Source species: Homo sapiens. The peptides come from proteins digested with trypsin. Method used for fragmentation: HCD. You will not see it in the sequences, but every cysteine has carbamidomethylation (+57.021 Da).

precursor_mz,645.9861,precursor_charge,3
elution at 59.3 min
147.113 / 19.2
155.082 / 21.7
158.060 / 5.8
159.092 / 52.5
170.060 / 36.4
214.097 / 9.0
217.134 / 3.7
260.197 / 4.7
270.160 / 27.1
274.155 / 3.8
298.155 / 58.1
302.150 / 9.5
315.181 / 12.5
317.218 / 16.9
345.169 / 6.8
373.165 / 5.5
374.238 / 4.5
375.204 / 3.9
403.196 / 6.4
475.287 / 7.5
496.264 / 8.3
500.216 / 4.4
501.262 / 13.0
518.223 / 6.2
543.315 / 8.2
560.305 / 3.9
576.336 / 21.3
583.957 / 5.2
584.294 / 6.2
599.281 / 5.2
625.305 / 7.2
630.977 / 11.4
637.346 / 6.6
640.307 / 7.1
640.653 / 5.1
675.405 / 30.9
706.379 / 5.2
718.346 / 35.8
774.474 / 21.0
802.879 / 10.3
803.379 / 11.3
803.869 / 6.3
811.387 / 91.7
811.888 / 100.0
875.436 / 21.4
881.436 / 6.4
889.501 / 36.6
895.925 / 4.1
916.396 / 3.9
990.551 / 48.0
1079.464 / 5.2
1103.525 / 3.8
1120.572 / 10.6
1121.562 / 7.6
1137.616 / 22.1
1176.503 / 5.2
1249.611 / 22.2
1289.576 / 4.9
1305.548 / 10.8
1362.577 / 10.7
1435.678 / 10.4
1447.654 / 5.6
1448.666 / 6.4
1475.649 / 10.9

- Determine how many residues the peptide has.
  Its length is 14 residues.

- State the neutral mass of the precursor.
  The expression (m/z − 1.00728) × 3 evaluates to 1934.936 Da.

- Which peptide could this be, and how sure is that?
  WKWWEEERYPEGIK (firm)

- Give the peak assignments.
  m/z 811.888: y12^2+ isotope
m/z 811.387: y12^2+
m/z 298.155: b2-17
m/z 159.092: imm W
m/z 718.346: y11^2+
m/z 1249.611: y10
m/z 875.436: y13^2+
m/z 147.113: y1
m/z 317.218: y3
m/z 501.262: b3
m/z 315.181: b2
m/z 803.379: y12-17^2+ isotope
m/z 1120.572: y9
m/z 1435.678: y11
m/z 802.879: y12-17^2+
m/z 496.264: y8^2+
m/z 543.315: y5
m/z 625.305: y10^2+
m/z 640.307: prec-17^3+
m/z 345.169: internal-WW-28
m/z 584.294: y13^3+ isotope
m/z 373.165: internal-WW
m/z 706.379: y6
m/z 583.957: y13^3+
m/z 260.197: y2
m/z 1103.525: y9-17